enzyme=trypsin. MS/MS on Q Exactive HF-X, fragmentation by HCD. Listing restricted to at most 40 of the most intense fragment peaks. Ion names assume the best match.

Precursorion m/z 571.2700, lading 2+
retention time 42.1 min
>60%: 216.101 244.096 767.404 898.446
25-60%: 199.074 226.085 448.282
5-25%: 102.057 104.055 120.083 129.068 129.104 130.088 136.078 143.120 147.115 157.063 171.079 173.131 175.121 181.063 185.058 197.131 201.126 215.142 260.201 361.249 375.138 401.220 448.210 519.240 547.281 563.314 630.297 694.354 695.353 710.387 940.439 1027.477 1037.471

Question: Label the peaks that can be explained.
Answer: 147.115 y1, 260.201 y2, 361.249 y3, 448.282 y4, 563.314 y5, 710.387 y6, 767.404 y7, 898.446 y8, 244.096 b2, 375.138 b3, 129.104 y1-H2O, 130.088 y1-NH3, 226.085 b2-H2O, 216.101 a2, 197.131 int(TL-H2O), 215.142 int(TL), 102.057 imm. E, 104.055 imm. M, 120.083 imm. F

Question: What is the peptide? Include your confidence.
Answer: NEMGFDSTLK (high, 99%)

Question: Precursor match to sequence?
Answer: Error in ppm: +11.7 (calculated m/z 571.2633).

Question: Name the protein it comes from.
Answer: Aldo/keto reductase (CKN69_01795, A0A2R7ZZE3, Carnobacterium divergens), residues 85 to 94 (not unique: other genes encoding it, 1).